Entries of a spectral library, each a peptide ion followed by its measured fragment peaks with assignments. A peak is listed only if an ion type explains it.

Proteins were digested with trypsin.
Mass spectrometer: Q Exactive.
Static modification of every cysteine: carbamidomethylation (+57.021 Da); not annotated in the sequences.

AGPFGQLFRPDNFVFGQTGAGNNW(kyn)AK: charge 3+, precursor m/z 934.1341
155.082 10 internal-GP
186.088 13 internal-GQ
201.124 9 y2-NH3
205.098 11 internal-FG
213.087 11 internal-PD
217.134 56 internal-PF-CO
218.153 15 y2
226.119 36 b3
230.114 9 internal-QT
245.129 16 internal-PF
302.150 15 internal-GPF
327.130 19 internal-PDN
333.156 17 internal-FGQ
345.193 30 a4
373.188 17 b4
391.199 14 y3-NH3
402.215 13 a5
408.226 12 y3
430.210 28 b5
474.199 16 internal-PDNF
522.268 16 y4
541.243 14 b6-NH3
558.269 14 b6
573.266 11 internal-PDNFV
636.311 15 y5
650.827 15 b12++
654.328 9 b7-NH3
671.356 9 b7
676.305 9 y6-NH3
693.334 56 y6
715.851 11 b13-NH3++
724.360 36 b13++
764.371 27 y7
773.893 13 b14++
804.372 13 y8-NH3
818.418 10 b8
821.392 100 y8
905.417 15 y9-NH3
922.439 86 y9
974.524 49 b9
991.974 11 y18++
1033.472 18 y10-NH3
1050.499 14 y10
1065.512 17 y19++
1089.508 12 y11-H2O
1090.494 23 y11-NH3
1107.520 84 y11
1122.062 13 y20++
1122.557 20 y20++ M+1
1177.570 9 y21-NH3++
1186.599 23 b11
1214.600 22 y22++
1237.565 27 y12-NH3
1254.589 89 y12
1300.641 15 b12
1353.658 14 y13
1419.716 18 a13
1447.718 24 b13
1518.784 27 a14
1546.783 39 b14
1693.838 12 b15
1750.860 11 b16
1751.871 13 b16 M+1
Estimated probability: 0.90